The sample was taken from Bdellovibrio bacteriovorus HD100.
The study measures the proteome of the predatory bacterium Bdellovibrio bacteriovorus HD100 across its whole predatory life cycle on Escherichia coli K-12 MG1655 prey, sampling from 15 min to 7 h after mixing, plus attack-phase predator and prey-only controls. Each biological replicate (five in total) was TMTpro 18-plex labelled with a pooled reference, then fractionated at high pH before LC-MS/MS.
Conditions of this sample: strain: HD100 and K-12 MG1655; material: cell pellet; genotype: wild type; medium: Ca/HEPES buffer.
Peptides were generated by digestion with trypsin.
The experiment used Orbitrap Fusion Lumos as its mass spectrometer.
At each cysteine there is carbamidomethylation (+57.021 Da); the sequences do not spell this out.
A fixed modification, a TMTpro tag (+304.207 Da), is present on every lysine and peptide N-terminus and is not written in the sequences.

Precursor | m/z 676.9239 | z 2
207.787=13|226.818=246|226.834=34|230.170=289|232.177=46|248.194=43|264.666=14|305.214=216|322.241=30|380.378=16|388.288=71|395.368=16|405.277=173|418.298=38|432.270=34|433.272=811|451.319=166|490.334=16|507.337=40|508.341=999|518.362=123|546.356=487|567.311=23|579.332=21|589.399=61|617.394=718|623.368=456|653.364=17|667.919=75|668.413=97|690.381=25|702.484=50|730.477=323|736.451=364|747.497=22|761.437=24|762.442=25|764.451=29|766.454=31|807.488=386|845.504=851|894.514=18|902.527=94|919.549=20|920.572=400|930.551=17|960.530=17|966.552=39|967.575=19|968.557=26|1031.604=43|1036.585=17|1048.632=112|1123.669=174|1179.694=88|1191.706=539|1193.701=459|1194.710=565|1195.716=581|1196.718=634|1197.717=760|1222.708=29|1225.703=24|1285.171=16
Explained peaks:
305.214: whole tag
405.277: a1
433.272: b1
451.319: y1
490.334: y2-H2O
508.341: y2
518.362: a2
546.356: b2
589.399: a3
617.394: b3
623.368: y3
667.919: parent-H2O++
668.413: parent-NH3++
702.484: a4
730.477: b4
736.451: y4
807.488: y5
845.504: b5
902.527: b6
920.572: y6
Candidates, best first:
1) QLALDGK | 85%
2) QLAIDGK | 15%
Elemental formula: C48[13C]14H107N11[15N]4O17; Bond coverage: 6 of 6; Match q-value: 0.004; Neutral mass: 1351.833 Da